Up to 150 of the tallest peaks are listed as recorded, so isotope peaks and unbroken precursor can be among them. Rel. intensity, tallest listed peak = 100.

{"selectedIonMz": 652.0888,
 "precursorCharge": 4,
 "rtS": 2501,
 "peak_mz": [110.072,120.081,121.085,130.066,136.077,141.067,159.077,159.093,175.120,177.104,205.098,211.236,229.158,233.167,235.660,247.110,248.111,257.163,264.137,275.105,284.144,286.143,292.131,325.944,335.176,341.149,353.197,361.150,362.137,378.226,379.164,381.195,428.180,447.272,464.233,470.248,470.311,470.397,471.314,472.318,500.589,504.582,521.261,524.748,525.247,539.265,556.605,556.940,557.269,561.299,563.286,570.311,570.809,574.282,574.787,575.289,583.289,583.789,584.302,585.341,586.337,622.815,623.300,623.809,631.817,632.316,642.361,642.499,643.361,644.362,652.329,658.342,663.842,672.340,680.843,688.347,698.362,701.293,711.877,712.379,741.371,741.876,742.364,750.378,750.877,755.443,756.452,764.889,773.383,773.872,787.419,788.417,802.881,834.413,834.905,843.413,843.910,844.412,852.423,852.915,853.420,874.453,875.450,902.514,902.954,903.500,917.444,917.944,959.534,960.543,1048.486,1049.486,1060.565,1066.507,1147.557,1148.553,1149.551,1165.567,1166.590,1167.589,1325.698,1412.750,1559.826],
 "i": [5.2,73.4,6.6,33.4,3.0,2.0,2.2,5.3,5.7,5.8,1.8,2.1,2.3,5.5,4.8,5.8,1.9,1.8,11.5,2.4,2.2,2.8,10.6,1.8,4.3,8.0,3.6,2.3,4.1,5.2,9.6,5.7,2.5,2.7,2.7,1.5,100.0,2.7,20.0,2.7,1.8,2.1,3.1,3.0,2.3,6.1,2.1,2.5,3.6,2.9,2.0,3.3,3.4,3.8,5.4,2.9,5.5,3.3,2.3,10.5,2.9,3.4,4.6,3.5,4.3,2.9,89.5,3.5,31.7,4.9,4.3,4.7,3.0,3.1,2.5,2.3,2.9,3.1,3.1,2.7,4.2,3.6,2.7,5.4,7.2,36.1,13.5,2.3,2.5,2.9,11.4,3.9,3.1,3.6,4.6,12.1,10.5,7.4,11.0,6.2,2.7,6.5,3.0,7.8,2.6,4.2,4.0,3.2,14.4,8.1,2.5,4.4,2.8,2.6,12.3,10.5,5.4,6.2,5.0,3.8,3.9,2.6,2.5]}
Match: QYSPENPLHVPPWTGFIGDPVVR [0.99]
Molecular formula: C122H177N31O33
Theoretical neutral mass: 2604.3125 Da
Explained intensity: 76%
Bond coverage: 14 of 22
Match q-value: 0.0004
Specificity: one end was not made by the enzyme
Matched peaks: 470.31 y4, 642.36 y6, 120.08 immonium F, 755.44 y7, 643.36 y6+i, 471.31 y4+i, 959.53 y9, 756.45 y7+i, 1147.56 b10-H2O, 843.41 b15-H2O²⁺, 264.14 a2, 852.42 b15²⁺, 292.13 b2, 843.91 b15-H2O²⁺+i, 1148.55 b10-H2O+i, 585.34 y5, 379.16 b3, 960.54 y9+i, 341.15 internal PEN, 902.51 y8, 844.41 b15-H2O²⁺+2i, 121.09 immonium F+i, 1165.57 b10, 539.27 internal PPWTG, 177.10 internal GF-CO, 175.12 y1, 381.20 internal PPW, 583.29 b10²⁺, 574.79 b10-H2O²⁺+i, 1149.55 b10-H2O+2i, 159.09 immonium W, 378.23 y7²⁺, 110.07 immonium H, 1166.59 b21²⁺, 644.36 y6+2i, 235.66 y4²⁺, 623.30 b11-NH3²⁺, 1049.49 b9-NH3, 631.82 b11²⁺, 362.14 b3-NH3, 917.44 b16-NH3²⁺, 1325.70 y12-H2O, 574.28 b10-H2O²⁺, 622.82 b11-H2O²⁺, 583.79 b10²⁺+i, 917.94 b16-NH3²⁺+i, 711.88 y13-H2O²⁺, 701.29 b6-H2O, 524.75 b9-H2O²⁺, 136.08 immonium Y, 663.84 y12-NH3²⁺, 575.29 b10-H2O²⁺+2i, 632.32 b11²⁺+i, 286.14 internal IGD, 712.38 y13-H2O²⁺+i, 447.27 internal PLHV, 472.32 y4+2i, 1066.51 b9, 428.18 internal SPEN, 773.38 b13²⁺, 1048.49 b9-H2O, 275.11 b2-NH3, 361.15 b3-H2O, 688.35 internal PENPLH, 525.25 b9-H2O²⁺+i, 159.08 internal TG, 284.14 internal PW, 141.07 internal TG-H2O, 205.10 internal GF, 257.16 y2-NH3

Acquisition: Derived from Desulfofundulus sp. TPOSR. Sample conditions: strain: TPOSR (DSM 110707); genome: GCF_011393055.1; material: cells; treatment: methanol (20 mM) as electron donor; time: mid-exponential phase. Protein cleavage by trypsin. Instrument: Orbitrap Exploris 480; fragmentation: HCD.